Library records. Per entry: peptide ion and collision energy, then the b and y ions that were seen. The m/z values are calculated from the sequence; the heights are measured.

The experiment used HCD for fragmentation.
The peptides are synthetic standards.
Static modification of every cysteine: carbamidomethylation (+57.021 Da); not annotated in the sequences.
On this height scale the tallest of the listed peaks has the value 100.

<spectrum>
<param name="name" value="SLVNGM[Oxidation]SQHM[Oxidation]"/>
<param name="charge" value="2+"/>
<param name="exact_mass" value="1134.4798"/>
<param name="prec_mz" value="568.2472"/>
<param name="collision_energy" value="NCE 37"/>
<mzs>166.0532 201.1234 300.1918 303.1122 361.6335 431.1707 518.2028 665.2382 722.2596 836.3026 935.3710</mzs>
<intensities>7 100 6 44 1 5 18 6 20 26 9</intensities>
<ion>"y1" "b2" "b3" "y2" "y6++" "y3" "y4" "y5" "y6" "y7" "y8"</ion>
</spectrum>

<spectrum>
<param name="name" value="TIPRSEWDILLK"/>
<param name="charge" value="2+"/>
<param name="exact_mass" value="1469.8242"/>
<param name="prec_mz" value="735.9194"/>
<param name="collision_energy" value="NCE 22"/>
<mzs>147.1128 215.1390 260.1969 373.2809 486.3650 493.2405 549.7825 606.3246 628.8535 662.8666 684.3675 787.4713 985.4738 1098.5579 1211.6418 1256.6997 1324.7260</mzs>
<intensities>43 10 54 22 100 5 23 34 53 10 6 7 91 34 58 4 43</intensities>
<ion>"y1" "b2" "y2" "y3" "y4" "b8++" "b9++" "b10++" "y10++" "b11++" "b6" "y6" "b8" "b9" "b10" "y10" "b11"</ion>
</spectrum>

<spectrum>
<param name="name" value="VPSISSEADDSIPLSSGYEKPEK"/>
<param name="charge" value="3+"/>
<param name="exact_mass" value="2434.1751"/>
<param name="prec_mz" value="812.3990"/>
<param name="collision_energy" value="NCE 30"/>
<mzs>147.1128 187.1077 197.1284 276.1554 284.1605 373.2082 397.2445 469.2349 484.2766 501.3031 512.7509 569.2930 571.3086 617.8193 630.3457 674.3614 700.3512 771.3883 793.4091 850.4305 886.4153 937.4625 1001.4422 1019.9762 1024.4945 1088.4742 1120.0343 1137.5786 1201.5583 1234.6313</mzs>
<intensities>6 2 9 2 7 22 5 2 3 12 11 6 2 100 5 3 7 8 5 16 10 19 16 9 46 25 6 16 10 91</intensities>
<ion>"y1" "y3++" "b2" "y2" "b3" "y3" "b4" "y8++" "b5" "y4" "y9++" "y10++" "b6" "y11++" "y5" "y12++" "b7" "b8" "y6" "y7" "b9" "y8" "b10" "y19++" "y9" "b11" "y21++" "y10" "b12" "y11"</ion>
</spectrum>

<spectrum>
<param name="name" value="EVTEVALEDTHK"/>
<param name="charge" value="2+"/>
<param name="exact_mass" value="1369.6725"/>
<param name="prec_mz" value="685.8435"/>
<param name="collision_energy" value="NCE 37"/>
<mzs>147.1128 229.1183 284.1717 330.1660 371.6901 385.2194 407.2087 456.7429 459.2086 500.2463 558.2770 571.7880 629.2889 742.3730 813.4101 912.4785 1041.5211 1142.5688</mzs>
<intensities>8 44 49 36 3 44 3 2 21 29 3 2 38 51 100 52 18 32</intensities>
<ion>"y1" "b2" "y2" "b3" "y6++" "y3" "y7++" "y8++" "b4" "y4" "b5" "y10++" "y5" "y6" "y7" "y8" "y9" "y10"</ion>
</spectrum>

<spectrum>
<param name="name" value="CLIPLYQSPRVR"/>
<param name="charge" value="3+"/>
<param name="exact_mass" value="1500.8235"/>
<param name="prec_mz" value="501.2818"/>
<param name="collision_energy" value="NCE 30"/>
<mzs>175.1190 274.1220 274.1874 371.7196 387.2061 453.2512 509.7932 558.3196 614.3733 614.8617 671.4037 742.4318 888.4648 905.4952</mzs>
<intensities>8 29 1 1 7 4 5 100 1 26 2 1 2 2</intensities>
<ion>"y1" "b2" "y2" "y6++" "b3" "y7++" "y8++" "y9++" "y5" "y10++" "y11++" "y6" "b7" "y7"</ion>
</spectrum>

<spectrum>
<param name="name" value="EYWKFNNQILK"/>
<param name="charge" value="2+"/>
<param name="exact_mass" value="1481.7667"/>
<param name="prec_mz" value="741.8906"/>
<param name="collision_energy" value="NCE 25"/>
<mzs>147.1128 260.1969 293.1132 373.2809 479.1925 491.7245 501.3395 502.7980 555.7538 595.8376 607.2875 612.2958 615.3824 668.8379 677.3693 729.4254 754.3559 868.3988 876.4938 982.4418 1004.5887 1110.5004 1190.6681 1223.5844 1336.6685</mzs>
<intensities>28 43 25 11 18 2 5 17 16 97 8 10 11 4 32 37 12 3 100 3 42 10 17 12 10</intensities>
<ion>"y1" "y2" "b2" "y3" "b3" "b7++" "y4" "y8++" "b8++" "y9++" "b4" "b9++" "y5" "b10++" "y10++" "y6" "b5" "b6" "y7" "b7" "y8" "b8" "y9" "b9" "b10"</ion>
</spectrum>

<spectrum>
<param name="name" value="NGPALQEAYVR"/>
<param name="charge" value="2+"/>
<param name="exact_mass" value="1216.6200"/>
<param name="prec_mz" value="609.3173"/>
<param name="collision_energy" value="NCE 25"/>
<mzs>172.0717 175.1190 269.1244 274.1874 340.1616 383.1981 437.2507 439.7402 453.2456 475.2587 508.2878 523.7851 552.2958 581.3042 637.3304 710.3468 765.3890 781.3839 878.4730 944.4472 949.5101 1043.5156 1046.5629 1103.5844</mzs>
<intensities>5 7 9 6 8 1 9 3 8 1 13 100 27 2 27 1 63 1 26 1 10 1 9 1</intensities>
<ion>"b2" "y1" "b3" "y2" "b4" "y6++" "y3" "y7++" "b5" "y8++" "y4" "y9++" "y10++" "b6" "y5" "b7" "y6" "b8" "y7" "b9" "y8" "b10" "y9" "y10"</ion>
</spectrum>

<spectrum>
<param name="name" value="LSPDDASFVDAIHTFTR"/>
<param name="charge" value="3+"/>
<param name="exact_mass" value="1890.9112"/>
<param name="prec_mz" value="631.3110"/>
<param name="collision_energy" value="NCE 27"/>
<mzs>175.1190 201.1234 276.1666 331.1745 387.7165 423.2350 480.7485 524.2827 530.2827 603.8170 647.3329 661.3416 682.8515 740.3650 774.4257 797.8784 845.4628 846.4048 889.9208 960.4897 1059.5582 1206.6266 1293.6586 1364.6957</mzs>
<intensities>4 43 3 20 3 22 8 24 10 17 38 43 22 43 10 53 11 100 10 24 14 8 7 1</intensities>
<ion>"y1" "b2" "y2" "y5++" "y6++" "y3" "y8++" "y4" "y9++" "y10++" "y11++" "y5" "y12++" "y13++" "y6" "y14++" "y7" "y15++" "y16++" "y8" "y9" "y10" "y11" "y12"</ion>
</spectrum>

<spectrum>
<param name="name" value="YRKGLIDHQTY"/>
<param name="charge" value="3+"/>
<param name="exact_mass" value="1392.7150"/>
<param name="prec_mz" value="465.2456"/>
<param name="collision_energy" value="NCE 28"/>
<mzs>182.0812 224.6370 253.1477 283.1288 309.6897 320.1717 366.2318 388.6823 411.1874 423.7452 445.2243 448.2667 492.2747 505.2881 556.3040 606.8278 615.8331 618.3722 663.2733 731.4563 776.3574 846.4832 983.5421</mzs>
<intensities>55 1 2 31 9 2 7 1 2 5 1 6 100 5 83 55 8 10 8 2 4 7 3</intensities>
<ion>"y1" "b3++" "b4++" "y2" "b5++" "b2" "b6++" "y6++" "y3" "b7++" "y7++" "b3" "b8++" "b4" "b9++" "b10++" "y10++" "b5" "y5" "b6" "y6" "b7" "b8"</ion>
</spectrum>

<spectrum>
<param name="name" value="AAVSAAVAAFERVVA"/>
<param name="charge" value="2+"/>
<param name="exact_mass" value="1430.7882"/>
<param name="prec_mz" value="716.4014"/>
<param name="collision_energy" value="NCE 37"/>
<mzs>143.0815 189.1234 242.1499 329.1819 400.2191 444.2929 471.2562 481.2769 552.3140 570.3246 573.3355 641.3617 720.4039 791.4410 862.4781 961.5466 1032.5836 1103.6207 1144.6110 1190.6528 1243.6793 1289.7212</mzs>
<intensities>29 8 29 27 25 20 31 3 3 6 12 3 33 58 100 63 57 26 10 43 2 4</intensities>
<ion>"b2" "y2" "b3" "b4" "b5" "y4" "b6" "y9++" "y11++" "b7" "y5" "b8" "y6" "y7" "y8" "y9" "y10" "y11" "b12" "y12" "b13" "y13"</ion>
</spectrum>

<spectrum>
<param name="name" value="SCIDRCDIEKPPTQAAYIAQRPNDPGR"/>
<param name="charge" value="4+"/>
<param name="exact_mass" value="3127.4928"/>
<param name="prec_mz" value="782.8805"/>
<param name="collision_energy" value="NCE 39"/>
<mzs>175.1190 232.1404 248.0699 271.1438 328.1616 329.1932 361.1540 406.2121 444.2201 454.1735 470.2414 476.1810 505.7599 562.3020 585.6359 617.9869 632.2820 639.2843 643.8336 655.3158 679.3522 687.8107 714.8707 773.3683 778.9000 792.3127 829.4239 877.9503 907.3397 921.9273 926.4766 1020.4237 1149.4663 1277.5613 1428.7343</mzs>
<intensities>13 1 6 1 1 100 1 1 1 2 1 1 1 1 1 6 3 1 1 4 2 3 2 1 2 1 3 7 16 1 5 3 7 9 2</intensities>
<ion>"y1" "y2" "b2" "y7+++" "y6++" "y3" "b3" "y7++" "y4" "b7++" "y8++" "b4" "y9++" "y10++" "y16+++" "y17+++" "b5" "b10++" "y11++" "y6" "y12++" "b11++" "y13++" "b20+++" "y14++" "b6" "y15++" "y16++" "b7" "b16++" "y17++" "b8" "b9" "b10" "y13"</ion>
</spectrum>

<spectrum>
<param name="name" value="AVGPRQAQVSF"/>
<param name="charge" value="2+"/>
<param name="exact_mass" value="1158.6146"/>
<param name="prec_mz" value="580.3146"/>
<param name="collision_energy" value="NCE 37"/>
<mzs>166.0863 171.1128 228.1343 253.1183 305.1770 340.6956 352.1867 404.7249 454.2591 480.2453 481.2881 497.7751 609.3467 680.3839 808.4424 835.4421 907.5108 932.4948 989.5163 994.5428</mzs>
<intensities>66 20 5 63 1 3 2 6 1 1 6 1 8 29 100 1 21 2 14 6</intensities>
<ion>"y1" "b2" "b3" "y2" "b6++" "b7++" "y3" "b8++" "b9++" "y4" "b5" "b10++" "b6" "b7" "b8" "y7" "b9" "y8" "y9" "b10"</ion>
</spectrum>

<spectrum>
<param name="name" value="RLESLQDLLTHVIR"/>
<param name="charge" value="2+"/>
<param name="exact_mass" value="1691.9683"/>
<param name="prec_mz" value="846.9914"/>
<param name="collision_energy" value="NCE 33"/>
<mzs>175.1190 288.2030 399.2350 524.3303 585.3299 653.8593 703.3936 759.9355 768.9409 842.4366 851.5461 955.5208 1068.6047 1094.6317 1169.6525 1294.7478 1518.8639 1536.8744</mzs>
<intensities>72 15 21 15 13 25 27 20 10 100 99 12 9 11 24 23 19 12</intensities>
<ion>"y1" "y2" "b3" "y4" "b10++" "b11++" "b12++" "b13++" "y13++" "b7" "y7" "b8" "b9" "y9" "b10" "y11" "b13" "y13"</ion>
</spectrum>

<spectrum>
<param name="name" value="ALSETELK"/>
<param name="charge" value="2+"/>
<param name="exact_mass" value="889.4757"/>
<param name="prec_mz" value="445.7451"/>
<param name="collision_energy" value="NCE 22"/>
<mzs>147.1128 185.1284 260.1969 272.1605 353.6845 389.2395 410.2266 490.2871 502.2508 619.3297 631.2933 706.3618 744.3774 819.4458</mzs>
<intensities>2 31 4 2 3 1 6 5 1 6 1 100 1 3</intensities>
<ion>"y1" "b2" "y2" "b3" "y6++" "y3" "y7++" "y4" "b5" "y5" "b6" "y6" "b7" "y7"</ion>
</spectrum>